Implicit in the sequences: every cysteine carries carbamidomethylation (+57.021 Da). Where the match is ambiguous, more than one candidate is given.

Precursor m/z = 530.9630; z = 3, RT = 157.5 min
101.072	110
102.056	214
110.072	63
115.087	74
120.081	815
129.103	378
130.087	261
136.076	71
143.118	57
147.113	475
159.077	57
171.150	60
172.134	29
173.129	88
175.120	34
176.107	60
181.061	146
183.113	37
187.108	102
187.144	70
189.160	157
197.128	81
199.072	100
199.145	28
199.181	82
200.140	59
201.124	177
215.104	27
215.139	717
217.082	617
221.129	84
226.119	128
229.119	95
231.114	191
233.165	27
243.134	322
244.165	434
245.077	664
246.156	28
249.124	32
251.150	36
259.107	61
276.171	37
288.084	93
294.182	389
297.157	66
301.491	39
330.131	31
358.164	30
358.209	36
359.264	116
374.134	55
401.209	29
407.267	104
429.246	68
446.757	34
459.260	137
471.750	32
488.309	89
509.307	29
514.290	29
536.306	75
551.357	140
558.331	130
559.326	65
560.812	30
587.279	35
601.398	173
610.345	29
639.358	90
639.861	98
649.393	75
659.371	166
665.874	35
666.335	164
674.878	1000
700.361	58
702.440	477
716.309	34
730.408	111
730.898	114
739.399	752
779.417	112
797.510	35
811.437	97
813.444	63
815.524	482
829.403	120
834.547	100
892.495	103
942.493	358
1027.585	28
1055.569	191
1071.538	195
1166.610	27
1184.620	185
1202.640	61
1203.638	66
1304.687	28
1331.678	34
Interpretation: LEATREELLELFK
P(correct): 99%
Modified residues: none; Molecular formula: C72H119N17O23; Calculated monoisotopic mass: 1589.8665 Da; Mass error: +0.4 ppm; Cleavages seen: 10 of 12; Protein: Probable threonine--tRNA ligase, cytoplasmic (TARS2, A0A8V1AKI4); Protein positions: 189-201; Taxon: Gallus gallus; Neutral mass: 1589.867 Da
Fragment annotation: y11^2 674.878, imm F 120.081, y12^2 739.399, a2 215.139, y1 147.113, y2 294.182, y1-H2O 129.103, b8 942.493, b2 243.134, y1-NH3 130.087, imm E 102.056, b9 1055.569, b10 1184.620, b7 829.403, y12-NH3^2 730.898, y3 407.267, y10^2 isotope 639.861, y10^2 639.358, y5 649.393, y4 536.306, b6 700.361, y2-H2O 276.171, y11-H2O^2 665.874, b8^2 471.750, a9 1027.585, b10-H2O 1166.610

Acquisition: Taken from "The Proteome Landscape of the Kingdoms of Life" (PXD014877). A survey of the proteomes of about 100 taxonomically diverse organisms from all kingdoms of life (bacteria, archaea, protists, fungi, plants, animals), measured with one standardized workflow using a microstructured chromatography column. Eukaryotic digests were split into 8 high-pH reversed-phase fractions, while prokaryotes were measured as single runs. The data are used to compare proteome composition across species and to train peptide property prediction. The sample: organism: Gallus gallus; fraction: high-pH fraction 7. Digestion was done with trypsin. The fragmentation method was HCD, and the measurements were made on Q Exactive.